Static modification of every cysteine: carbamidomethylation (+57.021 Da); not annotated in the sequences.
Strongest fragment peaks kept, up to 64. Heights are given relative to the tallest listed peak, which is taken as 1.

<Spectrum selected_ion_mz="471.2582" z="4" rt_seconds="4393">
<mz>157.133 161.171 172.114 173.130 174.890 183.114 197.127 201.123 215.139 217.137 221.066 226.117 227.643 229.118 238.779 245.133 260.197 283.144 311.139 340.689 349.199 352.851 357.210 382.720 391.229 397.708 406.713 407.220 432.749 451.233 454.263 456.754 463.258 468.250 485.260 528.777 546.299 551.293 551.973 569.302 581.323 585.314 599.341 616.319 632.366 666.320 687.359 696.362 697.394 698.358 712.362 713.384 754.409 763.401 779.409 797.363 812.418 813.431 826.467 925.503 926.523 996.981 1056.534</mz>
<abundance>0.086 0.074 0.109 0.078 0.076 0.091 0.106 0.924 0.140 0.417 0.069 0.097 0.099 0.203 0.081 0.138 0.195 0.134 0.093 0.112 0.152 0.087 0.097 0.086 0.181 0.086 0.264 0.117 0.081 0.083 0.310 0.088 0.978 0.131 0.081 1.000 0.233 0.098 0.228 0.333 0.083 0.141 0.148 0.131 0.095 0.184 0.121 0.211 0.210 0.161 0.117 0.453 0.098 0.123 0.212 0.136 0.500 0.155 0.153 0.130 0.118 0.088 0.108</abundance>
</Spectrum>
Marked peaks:
- y9(2+), 528.777
- y8(2+), 463.258
- a2, 201.123
- y7, 812.418
- b6, 713.384
- internal LM-28, 217.137
- y5, 569.302
- y7(2+), 406.713
- y14(3+), 551.973
- b6-17, 696.362
- y6, 697.394
- b2, 229.118
- y2, 260.197
- y12-17(2+), 698.358
- b7, 826.467
- y6(2+), 349.199
- b5, 599.341
- y10(2+), 585.314
- internal LM, 245.133
- y8, 925.503
- y13(2+), 763.401
- y6-17(2+), 340.689
- y9, 1056.534
- y4(2+), 227.643
- y13-18(2+), 754.409
- y5-18, 551.293
- b3, 357.210
- y9(3+), 352.851
- y7-18(2+), 397.708
- b5-18, 581.323
ID: DLKLENLMLDKDGHIK
Confidence: good, 85%
Next best: DIKLENLMLDKDGHIK - speculative, 15%
These differ only by I and L, which have the same mass.
Modified residues: none
Precursor error: +0.4 ppm
Explained intensity: 67%
Bond coverage: 11 of 15
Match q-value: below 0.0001
Order not fixed by the main ion series: D1-L2, L4-E5, G13-H14, I15-K16

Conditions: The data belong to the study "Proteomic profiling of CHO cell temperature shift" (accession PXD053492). This sample is of Cricetulus griseus origin. Cells were lysed in RIPA buffer with sonication, then digested with trypsin by semi-automated SP3. Peptides were separated by nano C18 reversed-phase LC with a 150 min gradient and analysed by Orbitrap DDA (top 20 HCD) in positive mode. Conditions of this sample: strain: CHO-K1 (monoclonal antibody producing); material: cells; medium: SFM-II; treatment: 37 °C (no shift). The proteins underwent trypsin digestion. Precursors were fragmented using HCD; instrument: Orbitrap Eclipse.